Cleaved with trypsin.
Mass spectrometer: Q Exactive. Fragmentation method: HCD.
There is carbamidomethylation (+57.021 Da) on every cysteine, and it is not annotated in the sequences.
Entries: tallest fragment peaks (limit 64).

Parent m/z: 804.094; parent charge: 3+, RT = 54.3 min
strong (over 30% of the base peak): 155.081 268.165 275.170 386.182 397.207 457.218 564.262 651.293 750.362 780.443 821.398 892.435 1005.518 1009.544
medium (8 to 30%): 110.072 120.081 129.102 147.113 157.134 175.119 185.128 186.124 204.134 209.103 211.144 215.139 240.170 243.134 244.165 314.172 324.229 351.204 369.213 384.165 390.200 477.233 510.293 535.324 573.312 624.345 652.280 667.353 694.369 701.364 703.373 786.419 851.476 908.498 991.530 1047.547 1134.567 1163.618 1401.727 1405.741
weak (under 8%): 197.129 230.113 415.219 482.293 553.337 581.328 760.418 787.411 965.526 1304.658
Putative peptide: TFHAPLIAGTPGLELAAVSSSDAGK
Estimated probability: 99%
Monoisotopic mass: 2409.2540 Da | Bond coverage: 21 of 24 | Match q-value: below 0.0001 | Stretches of unproven order: T1-H3, P5-L6
Peak identities: 110.072 [imm(H)], 120.081 [imm(F)], 129.102 [y1-H2O], 147.113 [y1], 155.081 [PG internal], 157.134 [IA-CO internal], 185.128 [IA internal], 186.124 [y2-H2O], 204.134 [y2], 209.103 [HA internal], 211.144 [PL internal], 215.139 [LE-CO internal], 230.113 [y5-H2O²⁺], 243.134 [LE internal], 268.165 [PGL internal], 275.170 [y3], 314.172 [ELA internal], 324.229 [PLI internal], 369.213 [TPGL internal], 386.182 [b3], 390.200 [y4], 397.207 [PGLE internal], 457.218 [b4], 477.233 [y5], 510.293 [PGLEL internal], 553.337 [PLIAGT internal], 564.262 [y6], 573.312 [b12-H2O²⁺], 581.328 [PGLELA internal], 651.293 [y7], 667.353 [b6], 694.369 [b14-H2O²⁺], 701.364 [y15²⁺], 703.373 [b14²⁺], 750.362 [y8], 780.443 [b7], 821.398 [y9], 851.476 [b8], 892.435 [y10], 908.498 [b9], 991.530 [b10-H2O], 1005.518 [y11], 1009.544 [b10], 1134.567 [y12], 1163.618 [b12], 1304.658 [y14], 1401.727 [y15], 1405.741 [b14]